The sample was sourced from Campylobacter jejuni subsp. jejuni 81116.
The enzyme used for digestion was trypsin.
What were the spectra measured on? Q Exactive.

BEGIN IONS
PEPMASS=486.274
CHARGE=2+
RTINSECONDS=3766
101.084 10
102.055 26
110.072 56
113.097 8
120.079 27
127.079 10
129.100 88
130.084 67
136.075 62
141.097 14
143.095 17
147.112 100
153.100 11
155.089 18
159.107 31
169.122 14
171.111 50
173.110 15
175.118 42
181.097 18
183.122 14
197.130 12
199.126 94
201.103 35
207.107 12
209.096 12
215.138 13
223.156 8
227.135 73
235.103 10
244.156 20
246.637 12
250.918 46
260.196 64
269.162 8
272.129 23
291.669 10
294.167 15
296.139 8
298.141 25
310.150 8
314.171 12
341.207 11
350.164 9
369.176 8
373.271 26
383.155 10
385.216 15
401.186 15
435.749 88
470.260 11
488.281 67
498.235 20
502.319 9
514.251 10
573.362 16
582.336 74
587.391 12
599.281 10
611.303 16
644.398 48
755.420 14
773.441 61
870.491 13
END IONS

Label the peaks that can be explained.
mz,ion
147.11,y(1)
260.20,y(2)
502.32,y(4)
573.36,y(5)
644.40,y(6)
773.44,y(7)
870.49,y(8)
435.75,y(8)^2
130.08,y(1)-17
755.42,y(7)-18
181.10,b(2)-18
171.11,a(2)
298.14,int PEA
314.17,int AEL
369.18,int PEAA
611.30,int PEAAEL
102.06,immonium E

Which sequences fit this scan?
TPEAAELLK [confident, 99%]

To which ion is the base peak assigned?
The identity of the m/z 147.112 peak is y(1): the last residue (K), charge 1+.